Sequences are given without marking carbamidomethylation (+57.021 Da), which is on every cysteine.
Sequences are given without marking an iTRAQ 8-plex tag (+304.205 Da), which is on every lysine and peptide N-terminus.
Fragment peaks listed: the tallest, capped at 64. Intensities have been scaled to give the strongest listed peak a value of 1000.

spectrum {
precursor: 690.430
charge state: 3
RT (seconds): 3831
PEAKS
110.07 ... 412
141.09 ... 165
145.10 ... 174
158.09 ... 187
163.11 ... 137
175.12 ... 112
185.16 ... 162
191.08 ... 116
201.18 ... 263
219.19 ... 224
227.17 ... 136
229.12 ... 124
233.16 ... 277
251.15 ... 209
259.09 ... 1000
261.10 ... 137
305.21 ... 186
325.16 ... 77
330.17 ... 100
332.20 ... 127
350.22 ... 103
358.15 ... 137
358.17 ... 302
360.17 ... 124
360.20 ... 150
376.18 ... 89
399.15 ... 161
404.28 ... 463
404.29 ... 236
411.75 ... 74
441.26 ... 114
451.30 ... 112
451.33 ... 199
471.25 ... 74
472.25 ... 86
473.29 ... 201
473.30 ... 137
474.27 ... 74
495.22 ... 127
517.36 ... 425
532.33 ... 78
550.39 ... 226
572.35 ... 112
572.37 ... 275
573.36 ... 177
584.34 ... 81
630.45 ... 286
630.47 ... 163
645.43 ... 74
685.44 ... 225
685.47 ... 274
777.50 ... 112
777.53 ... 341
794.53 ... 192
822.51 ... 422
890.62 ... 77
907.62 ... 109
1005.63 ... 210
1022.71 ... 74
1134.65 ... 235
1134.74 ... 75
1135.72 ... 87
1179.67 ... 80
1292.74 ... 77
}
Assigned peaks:
y1-NH3 158.09
y1 175.12
y4 360.20
b1 404.28
y8(2+) 411.75
internal IDEI 471.25
y5 473.29
internal DEIH 495.22
b2 517.36
y6 572.35
b3 630.45
y7 685.44
y8 822.51
b5 890.62
b6 1005.63
b7 1134.65
y12 1292.74
Ranked matches: {"VILFIDEIHLVLGAGR": "confident, 99%"}
PTMs: only the fixed ones
Calculated mass: 2068.2352 Da
Intensity explained: 29%
Backbone bonds with an ion: 13 of 15
Precursor neutral mass: 2068.268 Da

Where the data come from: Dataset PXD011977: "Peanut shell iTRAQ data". Sample organism: Arachis hypogaea. Sample details: run type: fraction series; material: shell; extract: high-pH reversed-phase peptide fraction; itraq channels: mixed treatment conditions. Proteins were proteolysed with trypsin. Spectra from TripleTOF 5600.